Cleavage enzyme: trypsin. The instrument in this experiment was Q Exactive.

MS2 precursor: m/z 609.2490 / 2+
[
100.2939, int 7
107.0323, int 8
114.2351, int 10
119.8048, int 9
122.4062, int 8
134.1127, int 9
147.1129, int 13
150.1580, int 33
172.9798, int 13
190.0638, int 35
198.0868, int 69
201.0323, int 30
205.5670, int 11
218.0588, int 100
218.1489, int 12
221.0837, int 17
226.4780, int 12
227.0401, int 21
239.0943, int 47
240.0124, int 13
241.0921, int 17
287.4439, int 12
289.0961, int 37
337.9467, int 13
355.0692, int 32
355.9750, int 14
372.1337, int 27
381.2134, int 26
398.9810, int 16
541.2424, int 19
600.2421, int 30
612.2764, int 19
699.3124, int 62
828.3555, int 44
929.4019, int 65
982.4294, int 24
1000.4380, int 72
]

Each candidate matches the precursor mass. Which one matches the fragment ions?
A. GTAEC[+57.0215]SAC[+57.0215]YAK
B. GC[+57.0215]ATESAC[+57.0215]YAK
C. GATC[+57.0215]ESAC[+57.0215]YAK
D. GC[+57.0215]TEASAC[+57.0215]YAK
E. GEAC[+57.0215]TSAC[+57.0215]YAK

Candidate B, GC[+57.0215]ATESAC[+57.0215]YAK. Ion types: b and y; matched: 6 for A, 11 for B, 7 for C, 8 for D and 6 for E.

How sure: secure, 99%
Peak identities: 147.1129 (y1), 190.0638 (a2), 218.0588 (b2), 218.1489 (y2), 289.0961 (b3), 372.1337 (b4-H2O), 381.2134 (y3), 541.2424 (y4), 600.2421 (prec-H2O++), 612.2764 (y5), 699.3124 (y6), 828.3555 (y7), 929.4019 (y8), 982.4294 (y9-H2O), 1000.4380 (y9)